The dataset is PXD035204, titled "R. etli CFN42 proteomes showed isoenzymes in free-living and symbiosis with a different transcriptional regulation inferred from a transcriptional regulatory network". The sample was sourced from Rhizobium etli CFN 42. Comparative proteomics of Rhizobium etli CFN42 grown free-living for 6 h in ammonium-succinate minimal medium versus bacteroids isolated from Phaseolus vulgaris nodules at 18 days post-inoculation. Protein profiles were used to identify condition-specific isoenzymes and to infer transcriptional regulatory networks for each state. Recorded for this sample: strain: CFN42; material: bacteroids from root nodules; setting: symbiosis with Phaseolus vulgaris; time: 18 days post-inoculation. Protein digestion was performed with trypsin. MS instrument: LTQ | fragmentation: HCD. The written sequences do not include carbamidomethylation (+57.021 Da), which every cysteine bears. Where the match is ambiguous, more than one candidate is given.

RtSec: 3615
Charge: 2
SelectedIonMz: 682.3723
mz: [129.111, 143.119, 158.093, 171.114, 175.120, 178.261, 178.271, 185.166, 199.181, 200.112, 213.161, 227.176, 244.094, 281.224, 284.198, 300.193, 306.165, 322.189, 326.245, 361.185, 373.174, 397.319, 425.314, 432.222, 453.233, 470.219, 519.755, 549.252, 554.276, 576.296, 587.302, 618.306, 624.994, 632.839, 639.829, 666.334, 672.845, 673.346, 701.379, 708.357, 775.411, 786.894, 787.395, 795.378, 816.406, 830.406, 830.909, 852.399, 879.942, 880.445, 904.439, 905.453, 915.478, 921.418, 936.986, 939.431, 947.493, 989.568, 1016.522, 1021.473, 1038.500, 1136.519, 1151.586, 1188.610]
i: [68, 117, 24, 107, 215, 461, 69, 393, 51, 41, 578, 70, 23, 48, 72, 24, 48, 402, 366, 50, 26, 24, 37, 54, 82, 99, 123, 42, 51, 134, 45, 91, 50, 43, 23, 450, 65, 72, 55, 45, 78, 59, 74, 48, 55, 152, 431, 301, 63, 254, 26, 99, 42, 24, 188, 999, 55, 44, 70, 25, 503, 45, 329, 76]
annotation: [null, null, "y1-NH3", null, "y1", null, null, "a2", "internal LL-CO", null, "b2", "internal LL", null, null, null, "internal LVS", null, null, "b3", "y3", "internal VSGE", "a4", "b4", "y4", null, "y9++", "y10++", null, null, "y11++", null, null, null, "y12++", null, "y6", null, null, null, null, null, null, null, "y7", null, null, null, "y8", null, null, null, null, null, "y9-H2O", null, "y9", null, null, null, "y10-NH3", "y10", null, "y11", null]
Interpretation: VLLVSGEPHAGER
ID confidence: 0.99
Not ruled out: none found
Modified residues: none | Elemental formula: C59H98N18O19 | Bond coverage: 10 of 12 | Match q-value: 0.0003 | From protein: Hypothetical conserved protein (RHE_CH03055, Q2K5R4) | Position in protein: 280-292 | Organism: Rhizobium etli | Precursor neutral mass: 1362.730 Da